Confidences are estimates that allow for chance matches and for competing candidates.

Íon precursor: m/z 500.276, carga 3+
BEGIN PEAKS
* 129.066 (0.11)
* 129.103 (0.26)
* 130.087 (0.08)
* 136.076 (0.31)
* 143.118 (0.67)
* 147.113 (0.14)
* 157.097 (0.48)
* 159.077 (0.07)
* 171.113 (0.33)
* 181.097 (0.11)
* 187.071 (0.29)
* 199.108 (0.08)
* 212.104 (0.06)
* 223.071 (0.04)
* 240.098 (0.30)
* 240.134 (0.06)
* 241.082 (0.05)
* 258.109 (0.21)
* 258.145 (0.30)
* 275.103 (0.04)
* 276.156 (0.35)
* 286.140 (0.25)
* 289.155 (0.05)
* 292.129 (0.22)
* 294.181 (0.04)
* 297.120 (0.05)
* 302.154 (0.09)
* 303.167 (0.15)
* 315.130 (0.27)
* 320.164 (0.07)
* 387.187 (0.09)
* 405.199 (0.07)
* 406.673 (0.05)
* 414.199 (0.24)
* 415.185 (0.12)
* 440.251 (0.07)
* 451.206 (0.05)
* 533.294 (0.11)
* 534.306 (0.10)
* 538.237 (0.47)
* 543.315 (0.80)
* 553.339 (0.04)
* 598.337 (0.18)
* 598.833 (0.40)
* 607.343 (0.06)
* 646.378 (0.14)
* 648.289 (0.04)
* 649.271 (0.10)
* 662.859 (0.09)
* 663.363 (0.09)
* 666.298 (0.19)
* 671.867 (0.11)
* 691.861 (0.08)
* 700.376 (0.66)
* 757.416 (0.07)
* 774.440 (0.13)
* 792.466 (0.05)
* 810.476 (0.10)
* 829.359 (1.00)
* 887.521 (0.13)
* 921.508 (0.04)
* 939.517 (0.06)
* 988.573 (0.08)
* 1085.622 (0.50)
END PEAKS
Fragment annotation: a2 (129.103); y1-NH3 (130.087); y1 (147.113); b2 (157.097); internal-GE-CO (159.077); internal-PT-CO (171.113); internal-PT-H2O (181.097); internal-GE (187.071); internal-PT (199.108); internal-EQ-H2O (240.098); internal-EQ (258.109); a3 (258.145); y2 (276.156); b3 (286.140); internal-GEQ-H2O (297.120); internal-GEQ (315.130); y3-H2O (387.187); y3 (405.199); b4 (414.199); internal-QPTL (440.251); y4 (533.294); y9-H2O²⁺ (534.306); y9²⁺ (543.315); internal-PTLQL (553.339); y10-H2O²⁺ (598.337); y10-NH3²⁺ (598.833); y10²⁺ (607.343); y5 (646.378); y11-H2O²⁺ (662.859); y11-H2O²⁺ iso1 (663.363); y11²⁺ (671.867); y12-NH3²⁺ (691.861); y12²⁺ (700.376); y6-NH3 (757.416); y6 (774.440); y7 (887.521); y8 (988.573); y9 (1085.622)
Candidate: VGEQPTLQLKEQ(+0.98)K
How sure: firm
Modifications: deamidation on Q12
Theoretical neutral mass: 1497.8039 Da
Share of listed intensity explained: 65%
Bond coverage: 12 of 12
Protein: Interleukin-36 gamma (IL36G, Q9NZH8)
Location: 91-103
Order not fixed by the main ion series: none

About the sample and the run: The sample was prepared from Homo sapiens. Peptides were generated by digestion with trypsin. Precursor fragmentation: HCD.